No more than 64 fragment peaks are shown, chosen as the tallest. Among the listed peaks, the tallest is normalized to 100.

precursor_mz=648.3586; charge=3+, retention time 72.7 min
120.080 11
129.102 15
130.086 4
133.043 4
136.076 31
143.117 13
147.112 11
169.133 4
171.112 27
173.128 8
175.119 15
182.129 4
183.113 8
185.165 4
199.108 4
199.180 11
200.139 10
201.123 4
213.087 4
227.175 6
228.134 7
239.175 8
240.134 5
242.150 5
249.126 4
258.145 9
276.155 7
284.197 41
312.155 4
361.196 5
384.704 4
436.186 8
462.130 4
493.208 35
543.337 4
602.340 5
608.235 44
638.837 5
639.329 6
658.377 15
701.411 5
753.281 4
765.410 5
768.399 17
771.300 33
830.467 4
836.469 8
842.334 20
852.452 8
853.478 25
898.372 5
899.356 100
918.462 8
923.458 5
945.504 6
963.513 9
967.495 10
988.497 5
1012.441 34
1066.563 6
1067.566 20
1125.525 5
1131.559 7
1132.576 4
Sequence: KRPEEQIVSAFPDVTVK
Est. probability: 0.90
PTMs: none; Formula: C87H143N23O27; Monoisotopic mass: 1942.0524 Da; Precursor error: +0.8 ppm; Bonds covered: 4 of 16; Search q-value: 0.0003; Protein match: protein-serine/threonine phosphatase (g.22182, A0A1B6F2S9); Neutral mass: 1942.054 Da; Residues the ladder does not order: K1-Q6, I7-V8, S9-F11, P12-V16
Assigned peaks:
120.080 11 immonium F
129.102 15 y1-H2O
130.086 4 y1-NH3
133.043 4 unassigned
136.076 31 unassigned
143.117 13 unassigned
147.112 11 y1
169.133 4 unassigned
171.112 27 unassigned
173.128 8 unassigned
175.119 15 unassigned
182.129 4 unassigned
183.113 8 unassigned
185.165 4 unassigned
199.108 4 unassigned
199.180 11 unassigned
200.139 10 unassigned
201.123 4 unassigned
213.087 4 unassigned
227.175 6 unassigned
228.134 7 unassigned
239.175 8 unassigned
240.134 5 unassigned
242.150 5 unassigned
249.126 4 unassigned
258.145 9 unassigned
276.155 7 unassigned
284.197 41 unassigned
312.155 4 unassigned
361.196 5 unassigned
384.704 4 b6++
436.186 8 unassigned
462.130 4 unassigned
493.208 35 unassigned
543.337 4 unassigned
602.340 5 unassigned
608.235 44 unassigned
638.837 5 unassigned
639.329 6 unassigned
658.377 15 y6
701.411 5 unassigned
753.281 4 unassigned
765.410 5 unassigned
768.399 17 b6
771.300 33 unassigned
830.467 4 unassigned
836.469 8 unassigned
842.334 20 unassigned
852.452 8 unassigned
853.478 25 unassigned
898.372 5 unassigned
899.356 100 unassigned
918.462 8 unassigned
923.458 5 unassigned
945.504 6 y9-H2O
963.513 9 y9
967.495 10 unassigned
988.497 5 unassigned
1012.441 34 unassigned
1066.563 6 unassigned
1067.566 20 unassigned
1125.525 5 unassigned
1131.559 7 unassigned
1132.576 4 unassigned

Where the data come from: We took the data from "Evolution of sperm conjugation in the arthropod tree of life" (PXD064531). Conditions of this sample: organism: Cuerna striata; material: spermatostyles (pooled from several males); extract: SDS-PAGE gel slice, in-gel tryptic digest; fraction: gel slice 4. The peptides come from proteins digested with trypsin. Instrument | Orbitrap Fusion Lumos.